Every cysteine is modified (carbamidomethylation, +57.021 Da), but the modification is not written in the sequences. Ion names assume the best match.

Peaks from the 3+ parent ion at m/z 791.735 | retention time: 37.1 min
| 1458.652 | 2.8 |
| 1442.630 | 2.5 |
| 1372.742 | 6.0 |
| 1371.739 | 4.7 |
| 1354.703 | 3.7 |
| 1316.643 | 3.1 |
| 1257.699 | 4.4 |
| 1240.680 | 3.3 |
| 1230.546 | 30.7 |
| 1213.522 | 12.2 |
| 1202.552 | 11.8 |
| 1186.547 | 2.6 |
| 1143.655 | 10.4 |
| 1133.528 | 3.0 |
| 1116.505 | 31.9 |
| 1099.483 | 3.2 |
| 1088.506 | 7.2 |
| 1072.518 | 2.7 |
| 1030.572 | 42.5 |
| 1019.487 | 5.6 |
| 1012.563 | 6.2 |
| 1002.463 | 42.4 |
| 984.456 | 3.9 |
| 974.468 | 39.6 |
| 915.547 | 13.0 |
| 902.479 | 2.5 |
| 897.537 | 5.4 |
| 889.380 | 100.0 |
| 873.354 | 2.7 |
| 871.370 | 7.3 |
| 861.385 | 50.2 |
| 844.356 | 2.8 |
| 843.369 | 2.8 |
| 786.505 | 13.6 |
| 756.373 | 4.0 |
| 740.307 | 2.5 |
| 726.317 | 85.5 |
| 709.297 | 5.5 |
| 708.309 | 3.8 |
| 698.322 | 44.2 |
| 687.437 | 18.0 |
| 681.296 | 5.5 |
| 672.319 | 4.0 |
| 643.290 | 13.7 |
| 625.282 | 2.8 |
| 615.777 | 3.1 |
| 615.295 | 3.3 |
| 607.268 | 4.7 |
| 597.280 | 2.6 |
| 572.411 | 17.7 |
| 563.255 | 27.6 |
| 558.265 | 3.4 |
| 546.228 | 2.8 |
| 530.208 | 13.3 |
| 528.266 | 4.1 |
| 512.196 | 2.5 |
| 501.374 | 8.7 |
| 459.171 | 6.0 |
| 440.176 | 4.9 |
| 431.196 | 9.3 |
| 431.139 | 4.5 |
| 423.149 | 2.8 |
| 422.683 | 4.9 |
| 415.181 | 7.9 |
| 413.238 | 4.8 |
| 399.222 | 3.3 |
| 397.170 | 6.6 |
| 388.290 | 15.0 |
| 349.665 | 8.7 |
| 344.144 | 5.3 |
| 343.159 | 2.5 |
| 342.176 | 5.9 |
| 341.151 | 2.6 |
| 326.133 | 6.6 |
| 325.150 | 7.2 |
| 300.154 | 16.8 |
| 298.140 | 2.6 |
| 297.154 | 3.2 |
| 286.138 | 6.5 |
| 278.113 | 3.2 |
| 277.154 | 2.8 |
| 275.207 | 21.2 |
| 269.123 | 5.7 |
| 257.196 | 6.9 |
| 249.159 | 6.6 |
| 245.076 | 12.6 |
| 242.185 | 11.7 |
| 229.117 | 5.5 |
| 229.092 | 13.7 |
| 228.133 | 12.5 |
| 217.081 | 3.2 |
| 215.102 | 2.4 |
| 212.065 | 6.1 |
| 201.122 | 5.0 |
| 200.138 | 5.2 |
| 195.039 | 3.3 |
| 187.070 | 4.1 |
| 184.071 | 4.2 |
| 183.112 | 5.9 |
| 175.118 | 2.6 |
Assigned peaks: 187.070: int(DA) | 200.138: int(IN-CO) | 201.122: int(LD-CO) | 215.102: int(VD) | 217.081: int(DE-CO) | 228.133: int(IN) | 229.092: int(NN) | 229.117: int(LD) | 242.185: int(LK) | 245.076: int(DE) | 249.159: int(YI-CO) | 257.196: y2-H2O+ | 269.123: b2-NH3+ | 275.207: y2+ | 277.154: int(YI) | 278.113: int(YN) | 286.138: int(VDA) | 300.154: int(DAL) | 326.133: int(DEV-H2O) | 342.176: int(INN) | 343.159: int(NLD) | 344.144: int(DEV) | 388.290: y3+ | 399.222: int(VDAL) | 413.238: int(DALL) | 415.181: int(EVDA) | 459.171: int(DEVD) | 501.374: y4+ | 546.228: b4-NH3+ | 563.255: b4+ | 572.411: y5+ | 607.268: b9-NH3++ | 615.777: b9++ | 672.319: b10++ | 687.437: y6+ | 698.322: a5+ | 708.309: b5-H2O+ | 709.297: b5-NH3+ | 726.317: b5+ | 786.505: y7+ | 861.385: a6+ | 871.370: b6-H2O+ | 889.380: b6+ | 897.537: y8-H2O+ | 915.547: y8+ | 974.468: a7+ | 984.456: b7-H2O+ | 1002.463: b7+ | 1012.563: y9-H2O+ | 1030.572: y9+ | 1088.506: a8+ | 1099.483: b8-NH3+ | 1116.505: b8+ | 1143.655: y10+ | 1202.552: a9+ | 1213.522: b9-NH3+ | 1230.546: b9+ | 1240.680: y11-NH3+ | 1257.699: y11+ | 1354.703: y12-NH3+ | 1371.739: y12+ | 1372.742: y12+ isotope | 1458.652: b11+
Candidate: ERYNYYINNLDEVDALLKK
ID confidence: 99%
Modified residues: none
Molecular formula: C107H165N27O34
Monoisotopic mass: 2372.2012 Da
Explained intensity: 84%
Backbone bonds with an ion: 14 of 18
Protein: Tryptophan--tRNA ligase (Fjoh_0990, A5FLA4)
Location: 282-300

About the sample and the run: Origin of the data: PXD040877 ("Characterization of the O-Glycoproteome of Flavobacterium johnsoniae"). The sample under study is from Flavobacterium johnsoniae UW101. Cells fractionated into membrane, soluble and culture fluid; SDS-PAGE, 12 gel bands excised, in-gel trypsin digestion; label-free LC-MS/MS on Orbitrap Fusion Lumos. Peptides were produced with trypsin as the protease. Data acquired on Orbitrap Fusion Lumos.